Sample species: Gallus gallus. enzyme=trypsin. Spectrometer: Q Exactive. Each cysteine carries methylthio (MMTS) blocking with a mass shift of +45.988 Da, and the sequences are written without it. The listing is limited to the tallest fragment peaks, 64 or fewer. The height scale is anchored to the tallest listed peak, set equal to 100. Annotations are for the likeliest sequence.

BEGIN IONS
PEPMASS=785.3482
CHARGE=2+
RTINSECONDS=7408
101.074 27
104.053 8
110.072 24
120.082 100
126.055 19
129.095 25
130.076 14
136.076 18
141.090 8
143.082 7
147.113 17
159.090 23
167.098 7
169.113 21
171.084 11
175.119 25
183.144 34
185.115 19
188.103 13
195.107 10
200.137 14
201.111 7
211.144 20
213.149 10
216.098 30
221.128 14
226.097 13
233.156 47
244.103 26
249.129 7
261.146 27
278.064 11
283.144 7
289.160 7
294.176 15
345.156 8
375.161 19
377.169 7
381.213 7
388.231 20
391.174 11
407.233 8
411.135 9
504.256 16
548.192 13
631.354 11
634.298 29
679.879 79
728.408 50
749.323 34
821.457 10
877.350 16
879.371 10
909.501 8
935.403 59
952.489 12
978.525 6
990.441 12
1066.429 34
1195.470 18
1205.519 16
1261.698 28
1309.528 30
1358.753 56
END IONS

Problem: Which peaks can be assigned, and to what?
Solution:
175.119 → y1
289.160 → y2
388.231 → y3
634.298 → y5
749.323 → y6
375.161 → y6^2
935.403 → y7
1066.429 → y8
1195.470 → y9
1309.528 → y10
104.053 → Imm-M
120.082 → Imm-F
159.090 → Imm-W

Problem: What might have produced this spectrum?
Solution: LFNEMWDMDVNR
Chance of being right: 99%
Other candidates: none in contention
Probably mixed in: NTFSQLSELHCDK [z=2] - y1 147.113, b2 216.098, y3 411.135, y4 548.192, y7 877.350, y8 990.441, y10 1205.519